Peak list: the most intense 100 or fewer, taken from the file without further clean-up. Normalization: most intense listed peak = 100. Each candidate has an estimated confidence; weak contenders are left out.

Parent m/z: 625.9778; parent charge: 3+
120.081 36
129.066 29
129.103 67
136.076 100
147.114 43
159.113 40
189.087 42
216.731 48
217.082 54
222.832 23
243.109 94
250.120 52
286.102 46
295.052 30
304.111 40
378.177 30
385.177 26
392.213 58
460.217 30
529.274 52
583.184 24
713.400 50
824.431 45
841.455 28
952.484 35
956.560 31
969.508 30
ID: GANYVSESVQQALHGTSK
How sure: good
Elemental formula: C79H126N24O29
Error: -0.4 ppm
Intensity explained: 62%
Cleavages seen: 8 of 17
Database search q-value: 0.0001
From protein: Glucose-repressible gene protein (ALT_7230, A0AAN5YLY5)
Residues: 7-24
Neutral mass: 1874.912 Da
Order taken from the database: G1-A2, Y4-V9, A12-L13, G15-S17
Ions assigned: 147.114 [y(1)]; 392.213 [y(4)]; 529.274 [y(5)]; 713.400 [y(7)]; 841.455 [y(8)]; 969.508 [y(9)]; 129.066 [b(2)]; 243.109 [b(3)]; 129.103 [y(1)-H2O]; 824.431 [y(8)-NH3]; 952.484 [y(9)-NH3]; 189.087 [internal TS]; 217.082 [internal SE]; 136.076 [imm Y]

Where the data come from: Recorded for this sample: material: conidial surface peptides (trypsin shaving); medium: potato dextrose agar. Digestion of the proteins employed trypsin. Instrument | Q Exactive HF.